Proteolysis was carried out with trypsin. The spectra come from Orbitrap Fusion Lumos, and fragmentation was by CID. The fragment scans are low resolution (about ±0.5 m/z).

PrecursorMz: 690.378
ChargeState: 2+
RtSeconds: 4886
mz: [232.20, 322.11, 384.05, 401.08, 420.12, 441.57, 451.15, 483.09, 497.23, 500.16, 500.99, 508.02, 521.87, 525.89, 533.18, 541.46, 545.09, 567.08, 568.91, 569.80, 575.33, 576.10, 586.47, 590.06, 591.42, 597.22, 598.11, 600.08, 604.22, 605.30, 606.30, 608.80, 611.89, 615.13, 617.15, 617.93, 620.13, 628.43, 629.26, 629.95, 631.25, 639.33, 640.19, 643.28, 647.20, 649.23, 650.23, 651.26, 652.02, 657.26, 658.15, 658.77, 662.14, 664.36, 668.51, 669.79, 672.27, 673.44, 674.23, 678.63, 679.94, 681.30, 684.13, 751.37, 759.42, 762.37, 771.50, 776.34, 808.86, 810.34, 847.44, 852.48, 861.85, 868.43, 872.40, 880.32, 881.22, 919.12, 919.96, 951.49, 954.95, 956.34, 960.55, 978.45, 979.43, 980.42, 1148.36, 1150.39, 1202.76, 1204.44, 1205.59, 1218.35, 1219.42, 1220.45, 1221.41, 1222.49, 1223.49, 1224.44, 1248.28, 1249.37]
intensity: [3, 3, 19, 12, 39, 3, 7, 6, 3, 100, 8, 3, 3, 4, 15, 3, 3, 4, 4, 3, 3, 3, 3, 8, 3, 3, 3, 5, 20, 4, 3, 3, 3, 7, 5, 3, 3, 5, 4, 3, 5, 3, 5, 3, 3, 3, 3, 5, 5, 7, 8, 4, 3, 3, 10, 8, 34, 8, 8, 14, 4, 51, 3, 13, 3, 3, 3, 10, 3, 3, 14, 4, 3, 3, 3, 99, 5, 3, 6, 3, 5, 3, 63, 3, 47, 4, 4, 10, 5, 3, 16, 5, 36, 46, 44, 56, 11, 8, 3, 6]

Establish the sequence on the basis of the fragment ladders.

The precursor is at m/z 690.378, its charge is 2+, and its neutral mass is 1378.741 Da.

Starting from water plus a proton (19.018), the y series reads from the C-terminus:
y? 401.08: +382.06 = a gap, not read here
y? 500.16: +99.08 = V
y? 776.34: +276.18 = a gap consistent with E + F, or E + M(+15.99), or L/I + Y
y? 847.44: +71.10 = A
y? 960.55: +113.11 = L/I
From the last y ion to the whole peptide (MH+): 419.20 = D with the terminal +304.21

Take a proton (1.007) as the start and read the b series from the N-terminus:
b1 420.12: +419.11 = D with the terminal +304.21
b2 533.18: +113.06 = L/I
b3 604.22: +71.04 = A
b4 751.37: +147.15 = F
b5 880.32: +128.95 = E
b6 979.43: +99.11 = V
b8 1205.59: +226.16 = a gap consistent with E + P, or L/I + L/I
From the last b ion to the whole peptide (MH+, less water): 156.15 = R

Sequence with mass gaps: (tmtpro)-DLAFEV<226.16>R. Any L could be I.

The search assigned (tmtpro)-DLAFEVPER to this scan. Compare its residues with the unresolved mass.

226.16: PE, 226.095 by calculation
Whole peptide: calculated 1378.742 Da, measured 1378.741.

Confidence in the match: 99%
Fragment matches: 401.08 -> y3 | 500.16 -> y4 | 776.34 -> y6 | 847.44 -> y7 | 960.55 -> y8 | 420.12 -> b1 | 533.18 -> b2 | 604.22 -> b3 | 751.37 -> b4 | 880.32 -> b5 | 979.43 -> b6 | 1205.59 -> b8 | 384.05 -> y3-NH3 | 681.30 -> parent-H2O++ | 500.99 -> y4 isotope | 605.30 -> b3 isotope | 881.22 -> b5 isotope | 980.42 -> b6 isotope